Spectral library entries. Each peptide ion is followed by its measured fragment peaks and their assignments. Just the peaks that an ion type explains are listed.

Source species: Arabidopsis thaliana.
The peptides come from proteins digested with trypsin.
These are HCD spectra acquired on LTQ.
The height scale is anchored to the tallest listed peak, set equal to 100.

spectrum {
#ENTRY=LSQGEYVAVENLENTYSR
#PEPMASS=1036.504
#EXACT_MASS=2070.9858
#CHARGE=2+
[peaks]
101.071	30% imm. Q,
136.076	17% imm. Y,
175.119	11% y(1),
186.087	13% QG internal,
201.123	6% b(2),
216.097	16% SQ internal,
262.150	11% y(2),
311.171	11% b(3)-H2O,
315.128	13% QGE internal,
350.134	17% GEY internal,
386.203	7% b(4),
402.162	11% SQGE internal,
425.213	10% y(3),
449.202	7% GEYV internal,
497.236	9% b(5)-H2O,
498.221	7% b(5)-NH3,
515.244	13% b(5),
526.258	10% y(4),
640.303	21% y(5),
650.313	9% a(6),
660.294	8% b(6)-H2O,
678.308	9% b(6),
759.363	7% b(7)-H2O,
760.355	6% b(7)-NH3,
769.345	18% y(6),
777.372	10% b(7),
848.410	6% b(8),
882.434	10% y(7),
996.469	29% y(8),
1108.492	6% y(9)-NH3,
1125.515	61% y(9),
1224.582	48% y(10),
1278.591	8% y(11)-NH3,
1295.620	100% y(11),
1394.687	38% y(12),
1557.752	25% y(13),
1743.810	8% y(15)
}
Probability correct: 99%